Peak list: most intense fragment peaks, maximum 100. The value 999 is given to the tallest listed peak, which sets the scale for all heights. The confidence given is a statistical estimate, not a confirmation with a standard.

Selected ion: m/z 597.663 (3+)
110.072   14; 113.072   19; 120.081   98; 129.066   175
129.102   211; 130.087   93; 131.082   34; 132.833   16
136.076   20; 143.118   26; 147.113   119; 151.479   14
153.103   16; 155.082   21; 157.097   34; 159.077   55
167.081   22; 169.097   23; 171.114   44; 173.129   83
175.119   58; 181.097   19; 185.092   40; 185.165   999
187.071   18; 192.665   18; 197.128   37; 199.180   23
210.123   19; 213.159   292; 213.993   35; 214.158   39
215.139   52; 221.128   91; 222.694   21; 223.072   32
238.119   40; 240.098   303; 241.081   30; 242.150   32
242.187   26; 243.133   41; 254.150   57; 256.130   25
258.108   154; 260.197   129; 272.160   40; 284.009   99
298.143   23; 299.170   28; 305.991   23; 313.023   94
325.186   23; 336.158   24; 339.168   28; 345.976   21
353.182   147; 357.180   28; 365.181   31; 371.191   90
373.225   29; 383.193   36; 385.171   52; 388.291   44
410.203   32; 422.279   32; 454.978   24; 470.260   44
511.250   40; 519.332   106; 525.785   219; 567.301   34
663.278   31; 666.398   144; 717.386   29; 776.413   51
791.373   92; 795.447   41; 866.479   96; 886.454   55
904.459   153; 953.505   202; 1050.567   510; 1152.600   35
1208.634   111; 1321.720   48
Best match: VIEQLGTPSAEFMKKL
Assignment confidence: confident
Modifications: none; Chemical formula: C81H135N19O24S; Calculated monoisotopic mass: 1789.9648 Da; Source protein: Mitogen-activated protein kinase 9 (MAPK9, P45984); Position in protein: 237-252; Protein's organism: Homo sapiens; Observed mass: 1789.967 Da
Annotated peaks: imm. F (120.081) | internal-GT-CO (131.082) | internal-LG-CO (143.118) | internal-PS-CO (157.097) | internal-GT (159.077) | internal-PS-H2O (167.081) | internal-LG (171.114) | internal-PS (185.092) | a2 (185.165) | b2 (213.159) | internal-IE-CO (215.139) | internal-GTP-H2O (238.119) | internal-EQ-H2O (240.098) | internal-QL (242.150) | y2-H2O (242.187) | internal-IE (243.133) | internal-LGT-H2O (254.150) | internal-GTP (256.130) | internal-EQ (258.108) | y2 (260.197) | internal-LGT (272.160) | internal-QLG (299.170) | y5-NH3^2 (325.186) | internal-IEQ-H2O (353.182) | internal-IEQ (371.191) | internal-PSAE (385.171) | y3 (388.291) | b4 (470.260) | y4 (519.332) | y9^2 (525.785) | y10-H2O^2 (567.301) | internal-PSAEFM (663.278) | y5 (666.398) | y6 (795.447) | y7 (866.479) | y8 (953.505) | y9 (1050.567) | y11 (1208.634) | y12 (1321.720)

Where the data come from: Organism(s): Homo sapiens. The experiment used HCD for fragmentation.